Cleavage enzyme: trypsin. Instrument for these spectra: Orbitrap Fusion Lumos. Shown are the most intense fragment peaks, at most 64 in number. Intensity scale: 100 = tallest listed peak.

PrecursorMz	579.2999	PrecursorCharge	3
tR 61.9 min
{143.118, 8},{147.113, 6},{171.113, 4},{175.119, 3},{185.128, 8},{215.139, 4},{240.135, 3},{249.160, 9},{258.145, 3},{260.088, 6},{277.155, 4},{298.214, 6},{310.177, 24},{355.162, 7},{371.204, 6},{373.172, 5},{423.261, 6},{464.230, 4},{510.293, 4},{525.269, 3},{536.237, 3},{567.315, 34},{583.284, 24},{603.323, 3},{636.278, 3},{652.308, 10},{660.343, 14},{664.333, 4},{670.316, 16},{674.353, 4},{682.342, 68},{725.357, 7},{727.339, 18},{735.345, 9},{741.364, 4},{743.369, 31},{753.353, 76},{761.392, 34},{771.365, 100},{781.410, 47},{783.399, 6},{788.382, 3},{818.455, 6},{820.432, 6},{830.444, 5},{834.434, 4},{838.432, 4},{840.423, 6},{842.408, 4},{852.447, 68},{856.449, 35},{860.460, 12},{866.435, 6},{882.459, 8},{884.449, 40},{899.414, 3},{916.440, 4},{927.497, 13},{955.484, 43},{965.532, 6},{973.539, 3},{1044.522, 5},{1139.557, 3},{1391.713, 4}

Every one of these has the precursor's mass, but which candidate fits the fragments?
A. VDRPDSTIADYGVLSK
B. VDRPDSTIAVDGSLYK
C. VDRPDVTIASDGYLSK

Candidate B, VDRPDSTIAVDGSLYK. Per candidate, the matched b and y ions number 11 for A, 15 for B and 9 for C.

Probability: 99%
Annotated peaks: 143.118 int(AV-28), 147.113 y1, 171.113 int(AV), 185.128 int(IA), 215.139 int(TI), 240.135 int(GSL-18), 249.160 int(LY-28), 258.145 int(GSL), 260.088 int(DGS), 277.155 int(LY), 310.177 y2, 371.204 b3, 373.172 int(DGSL), 423.261 y3, 510.293 y4, 567.315 y5, 583.284 b5, 652.308 b6-18, 664.333 y6-18, 670.316 b6, 682.342 y6, 743.369 a7, 753.353 b7-18, 771.365 b7, 781.410 y7, 834.434 y8-18, 852.447 y8, 856.449 a8, 866.435 b8-18, 884.449 b8, 955.484 b9, 965.532 y9